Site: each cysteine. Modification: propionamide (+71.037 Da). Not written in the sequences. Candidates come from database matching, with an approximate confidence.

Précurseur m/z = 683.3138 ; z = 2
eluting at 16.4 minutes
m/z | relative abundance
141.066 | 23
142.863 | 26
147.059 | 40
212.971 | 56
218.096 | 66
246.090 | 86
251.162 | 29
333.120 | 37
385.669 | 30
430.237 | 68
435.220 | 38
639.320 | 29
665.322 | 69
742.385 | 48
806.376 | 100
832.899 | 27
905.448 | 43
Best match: CASQVGM(ox)TAPGTR - 90%
PTMs: oxidation on M7
Elemental formula: C53H92N18O20S2
Calculated mass: 1364.6177 Da
Error: -3.4 ppm
Share of listed intensity explained: 54%
Cleavages seen: 5 of 12
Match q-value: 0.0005
Taxon: Bos taurus
Observed mass: 1364.613 Da
Order not shown by the fragments: C1-A2, G6-A9, P10-R13
Peaks accounted for:
a1+	147.059
a2+	218.096
b2+	246.090
b3+	333.120
y4+	430.237
y8+	806.376
y9+	905.448

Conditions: Sample origin: Bos taurus. Conditions of this sample: strain: German Holstein; material: kidney cortex and medulla; medium: total mixed ration, 15% crude protein. Protein cleavage by trypsin. The peptides were measured on Q Exactive HF.